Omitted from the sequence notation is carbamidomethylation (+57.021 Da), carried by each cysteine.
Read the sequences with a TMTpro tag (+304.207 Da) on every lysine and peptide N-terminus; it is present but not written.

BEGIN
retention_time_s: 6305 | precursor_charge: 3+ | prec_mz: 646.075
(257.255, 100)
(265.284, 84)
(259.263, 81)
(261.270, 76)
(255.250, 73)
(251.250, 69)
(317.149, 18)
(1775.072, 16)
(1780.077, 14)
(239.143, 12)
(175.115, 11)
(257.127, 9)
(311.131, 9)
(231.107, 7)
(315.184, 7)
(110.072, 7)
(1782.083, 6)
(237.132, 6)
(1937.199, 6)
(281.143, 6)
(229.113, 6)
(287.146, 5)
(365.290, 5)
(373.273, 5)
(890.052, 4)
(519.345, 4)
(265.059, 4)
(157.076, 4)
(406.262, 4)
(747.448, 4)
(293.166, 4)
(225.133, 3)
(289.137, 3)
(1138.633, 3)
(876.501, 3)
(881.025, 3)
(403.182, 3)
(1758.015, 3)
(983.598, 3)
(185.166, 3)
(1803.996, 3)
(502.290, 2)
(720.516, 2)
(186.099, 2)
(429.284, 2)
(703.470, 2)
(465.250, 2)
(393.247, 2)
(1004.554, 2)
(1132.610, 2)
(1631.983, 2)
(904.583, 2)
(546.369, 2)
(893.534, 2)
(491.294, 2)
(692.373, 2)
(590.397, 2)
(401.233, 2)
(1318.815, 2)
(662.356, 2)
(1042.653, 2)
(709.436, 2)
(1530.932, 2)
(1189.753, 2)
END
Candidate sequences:
* TIVEEQLVLKR: 90%
Explained intensity: 4%; Cleavages seen: 7 of 10; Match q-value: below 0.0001; Measured neutral mass: 1935.203 Da; Residues whose order the peaks leave open: L7-V8, L9-R11
Ions assigned: y3 +LKR at 720.516, y7 at 1189.753, y8 +E at 1318.815, y9^2 +V at 709.436, y10 +I at 1530.932, b1 +T at 406.262, b2 +I at 519.345, b4 +VE at 747.448, b5 +E at 876.501, b6 +Q at 1004.554, y2-NH3 at 590.397, y3-NH3 at 703.470

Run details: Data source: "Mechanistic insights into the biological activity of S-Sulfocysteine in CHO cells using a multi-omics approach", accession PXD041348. Sample organism: Cricetulus griseus. The sample: run type: fraction series; strain: CHO-K1 GS; material: cells; extract: tryptic peptides, high pH reversed-phase fraction; fraction: fraction 3. Digestion: trypsin. Note that the instrument was timsTOF Pro.